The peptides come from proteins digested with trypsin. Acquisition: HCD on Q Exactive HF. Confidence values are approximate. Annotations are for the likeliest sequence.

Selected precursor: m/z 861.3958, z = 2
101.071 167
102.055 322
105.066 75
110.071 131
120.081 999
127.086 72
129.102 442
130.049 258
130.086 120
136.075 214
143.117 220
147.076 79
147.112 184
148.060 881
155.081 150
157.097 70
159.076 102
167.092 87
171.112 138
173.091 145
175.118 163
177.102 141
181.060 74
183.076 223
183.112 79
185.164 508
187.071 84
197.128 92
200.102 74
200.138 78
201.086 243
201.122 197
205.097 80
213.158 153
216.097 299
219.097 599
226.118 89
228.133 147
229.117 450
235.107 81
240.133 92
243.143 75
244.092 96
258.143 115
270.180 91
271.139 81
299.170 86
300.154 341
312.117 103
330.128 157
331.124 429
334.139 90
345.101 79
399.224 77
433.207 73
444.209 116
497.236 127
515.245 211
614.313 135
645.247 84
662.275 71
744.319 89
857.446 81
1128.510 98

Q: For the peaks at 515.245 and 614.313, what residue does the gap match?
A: The separation is 99.068, consistent with valine (V) at residue mass 99.068.

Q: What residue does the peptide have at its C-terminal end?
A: Glutamate (E)

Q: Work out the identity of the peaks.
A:
mz,ion
148.060,y1 +E
219.097,y2 +A
216.097,b2 +SQ
331.124,b3 +D
444.209,b4 +L
515.245,b5 +A
614.313,b6 +V
1128.510,b11
130.049,y1-H2O
201.086,y2-H2O
330.128,y3-H2O
497.236,b5-H2O
299.170,int(AVQ)
300.154,int(DLA)
334.139,int(EGF)
399.224,int(DLAV)
433.207,int(EGFV)
101.071,imm. Q
102.055,imm. E
120.081,imm. F

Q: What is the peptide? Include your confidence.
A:
1. SQDLAVQAEEGFVEAE (0.99)

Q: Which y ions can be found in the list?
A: y1 and y2.

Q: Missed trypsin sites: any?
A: None.

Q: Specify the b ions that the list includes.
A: b2, b3, b4, b5, b6 and b11.

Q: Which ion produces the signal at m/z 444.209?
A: Identity of m/z 444.209: b4 - the first 4 residues (SQDL), charge 1+.